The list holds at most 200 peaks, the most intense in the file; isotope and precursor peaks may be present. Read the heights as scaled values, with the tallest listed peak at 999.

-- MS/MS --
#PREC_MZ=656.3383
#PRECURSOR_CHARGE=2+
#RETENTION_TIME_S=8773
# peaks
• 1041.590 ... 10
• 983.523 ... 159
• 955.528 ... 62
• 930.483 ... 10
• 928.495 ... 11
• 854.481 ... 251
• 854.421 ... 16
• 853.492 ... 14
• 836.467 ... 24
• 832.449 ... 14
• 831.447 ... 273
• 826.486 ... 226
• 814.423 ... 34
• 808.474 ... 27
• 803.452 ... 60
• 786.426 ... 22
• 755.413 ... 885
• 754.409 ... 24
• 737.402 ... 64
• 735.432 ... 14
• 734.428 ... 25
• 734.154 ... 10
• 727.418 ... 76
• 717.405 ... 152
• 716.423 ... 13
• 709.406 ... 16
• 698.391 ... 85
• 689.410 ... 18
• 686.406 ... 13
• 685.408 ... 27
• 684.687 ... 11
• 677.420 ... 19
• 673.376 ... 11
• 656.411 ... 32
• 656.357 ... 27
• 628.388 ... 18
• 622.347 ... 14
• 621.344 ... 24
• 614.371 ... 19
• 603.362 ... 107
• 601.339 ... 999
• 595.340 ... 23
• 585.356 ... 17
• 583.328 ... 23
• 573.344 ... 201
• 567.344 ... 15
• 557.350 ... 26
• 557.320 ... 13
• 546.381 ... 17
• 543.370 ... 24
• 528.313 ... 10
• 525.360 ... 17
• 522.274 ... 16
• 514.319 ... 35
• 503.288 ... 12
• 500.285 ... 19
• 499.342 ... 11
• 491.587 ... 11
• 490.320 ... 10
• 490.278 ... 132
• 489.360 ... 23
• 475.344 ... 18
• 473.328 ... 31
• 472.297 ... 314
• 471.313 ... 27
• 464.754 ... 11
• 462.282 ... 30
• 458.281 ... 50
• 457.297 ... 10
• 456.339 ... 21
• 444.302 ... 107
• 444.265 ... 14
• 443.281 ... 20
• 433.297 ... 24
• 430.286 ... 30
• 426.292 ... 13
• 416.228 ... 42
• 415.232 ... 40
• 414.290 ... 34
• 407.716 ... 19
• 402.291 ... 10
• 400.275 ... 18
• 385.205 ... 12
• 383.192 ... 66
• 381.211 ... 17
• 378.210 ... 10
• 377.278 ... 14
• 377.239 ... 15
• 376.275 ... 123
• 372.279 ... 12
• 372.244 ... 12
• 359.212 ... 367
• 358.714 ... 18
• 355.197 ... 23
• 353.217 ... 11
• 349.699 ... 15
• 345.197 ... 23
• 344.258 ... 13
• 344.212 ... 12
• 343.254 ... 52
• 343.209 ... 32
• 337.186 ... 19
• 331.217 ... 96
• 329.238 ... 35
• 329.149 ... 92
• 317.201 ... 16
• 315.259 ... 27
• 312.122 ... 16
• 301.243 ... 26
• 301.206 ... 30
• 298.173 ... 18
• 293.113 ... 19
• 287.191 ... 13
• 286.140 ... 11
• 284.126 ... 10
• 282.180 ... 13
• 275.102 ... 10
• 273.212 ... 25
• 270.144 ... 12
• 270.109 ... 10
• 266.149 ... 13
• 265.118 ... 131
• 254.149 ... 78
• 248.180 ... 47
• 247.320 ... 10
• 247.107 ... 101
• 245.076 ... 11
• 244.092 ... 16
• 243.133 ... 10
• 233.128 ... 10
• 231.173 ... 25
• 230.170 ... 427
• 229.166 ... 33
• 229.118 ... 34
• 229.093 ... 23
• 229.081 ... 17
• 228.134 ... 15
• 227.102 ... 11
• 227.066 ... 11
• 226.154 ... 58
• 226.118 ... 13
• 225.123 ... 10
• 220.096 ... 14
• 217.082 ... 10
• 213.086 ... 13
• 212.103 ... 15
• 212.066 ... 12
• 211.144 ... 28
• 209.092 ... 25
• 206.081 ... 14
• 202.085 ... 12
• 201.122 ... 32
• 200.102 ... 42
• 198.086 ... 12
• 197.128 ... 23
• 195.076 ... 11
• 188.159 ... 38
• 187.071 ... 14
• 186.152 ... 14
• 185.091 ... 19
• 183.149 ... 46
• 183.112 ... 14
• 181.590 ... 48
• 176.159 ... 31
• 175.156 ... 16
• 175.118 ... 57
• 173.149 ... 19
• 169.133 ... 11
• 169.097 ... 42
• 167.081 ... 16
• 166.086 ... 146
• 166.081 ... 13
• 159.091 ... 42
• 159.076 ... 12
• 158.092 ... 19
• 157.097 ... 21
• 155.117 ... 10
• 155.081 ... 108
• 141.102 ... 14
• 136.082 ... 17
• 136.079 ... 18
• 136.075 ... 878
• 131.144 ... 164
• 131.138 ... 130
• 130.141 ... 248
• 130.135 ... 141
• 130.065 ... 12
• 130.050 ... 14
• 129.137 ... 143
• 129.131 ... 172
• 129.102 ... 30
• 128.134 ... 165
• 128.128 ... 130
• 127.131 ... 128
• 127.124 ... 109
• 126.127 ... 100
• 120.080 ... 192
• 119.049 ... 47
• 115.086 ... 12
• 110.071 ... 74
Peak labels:
- 120.080: imm(F)
- 126.127: reporter
- 127.124: reporter
- 127.131: reporter
- 128.128: reporter
- 128.134: reporter
- 129.102: int GV-CO
- 129.131: reporter
- 129.137: reporter
- 130.135: reporter
- 130.141: reporter
- 131.138: reporter
- 131.144: reporter
- 136.075: imm(Y)
- 155.081: int PG
- 157.097: int GV
- 166.086: y1
- 201.122: int VE-CO
- 209.092: int EP-H2O
- 225.123: int LE-H2O
- 227.102: int EP
- 229.118: int VE
- 230.170: cleaved tag
- 231.173: cleaved tag isotope
- 243.133: int LE
- 254.149: int PGV
- 265.118: int EY-CO
- 275.102: int EY-H2O
- 286.140: int GVE
- 293.113: int EY
- 329.149: y2
- 331.217: a1
- 359.212: b1
- 383.192: int EPGV
- 444.302: a2
- 472.297: b2
- 573.344: a3
- 583.328: b3-H2O
- 601.339: b3
- 698.391: b4
- 727.418: a5
- 737.402: b5-H2O
- 755.413: b5
- 826.486: a6
- 836.467: b6-H2O
- 854.481: b6
- 955.528: a7
- 983.523: b7
Suggested sequence: (+229.16)-ELEPGVEYF - high
Elemental formula: C59[13C]4H91N10[15N]O19
Backbone bonds with an ion: 8 of 8
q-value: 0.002
Measured neutral mass: 1310.662 Da
Cleavage: one end was not made by the enzyme

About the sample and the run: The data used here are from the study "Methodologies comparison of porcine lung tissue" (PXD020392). The specimen is from Sus scrofa domesticus. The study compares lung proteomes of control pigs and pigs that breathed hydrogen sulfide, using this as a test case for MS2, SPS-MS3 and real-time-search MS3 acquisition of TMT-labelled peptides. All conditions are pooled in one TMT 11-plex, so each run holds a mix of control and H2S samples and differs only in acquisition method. Lung proteins extracted by boiling in SDS/NP-40 lysis buffer, BCA and in-gel quantitation, TMT 11-plex labelling, peptide fractionation, Orbitrap LC-MS with MS2, SPS-MS3 or RTS-MS3 acquisition. Cleaved with trypsin. The spectra come from Orbitrap Fusion Lumos, and fragmentation was by HCD.